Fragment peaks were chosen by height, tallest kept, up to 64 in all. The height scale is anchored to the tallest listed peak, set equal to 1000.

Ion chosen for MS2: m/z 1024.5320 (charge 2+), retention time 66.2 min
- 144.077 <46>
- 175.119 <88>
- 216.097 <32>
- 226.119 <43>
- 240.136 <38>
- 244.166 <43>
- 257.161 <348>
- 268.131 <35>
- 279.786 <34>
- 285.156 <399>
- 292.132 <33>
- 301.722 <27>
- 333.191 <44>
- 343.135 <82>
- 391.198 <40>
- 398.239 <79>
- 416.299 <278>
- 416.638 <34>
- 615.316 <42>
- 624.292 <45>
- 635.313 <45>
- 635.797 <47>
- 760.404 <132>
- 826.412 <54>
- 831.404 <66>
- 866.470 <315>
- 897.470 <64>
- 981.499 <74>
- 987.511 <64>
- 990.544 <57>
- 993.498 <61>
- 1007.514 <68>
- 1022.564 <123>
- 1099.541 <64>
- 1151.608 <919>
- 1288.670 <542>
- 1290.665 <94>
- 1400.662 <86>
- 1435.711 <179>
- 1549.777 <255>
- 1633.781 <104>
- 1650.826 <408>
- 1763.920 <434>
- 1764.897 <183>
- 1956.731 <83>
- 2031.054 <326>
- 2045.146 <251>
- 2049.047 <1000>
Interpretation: [Carbamidomethyl]-NLLTNFHGLDFTSDKLR [0.65]
Precursor neutral mass: 2047.049 Da
Peak labels:
mz,ion
175.119,y1
416.299,y3
866.470,y7
981.499,y8
1151.608,y10
1288.670,y11
1435.711,y12
1549.777,y13
1650.826,y14
1763.920,y15
285.156,b2
398.239,b3
760.404,b6
897.470,b7
1633.781,y14-17
268.131,b2-17
144.077,a1
257.161,a2
216.097,int TN

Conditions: The sample derives from Candida albicans. Sample details: strain: T0; genotype: wild type; material: cells; medium: YPD; time: exponential phase (OD 1.0-1.5). Proteolysis: trypsin. The experiment used Q Exactive as its mass spectrometer.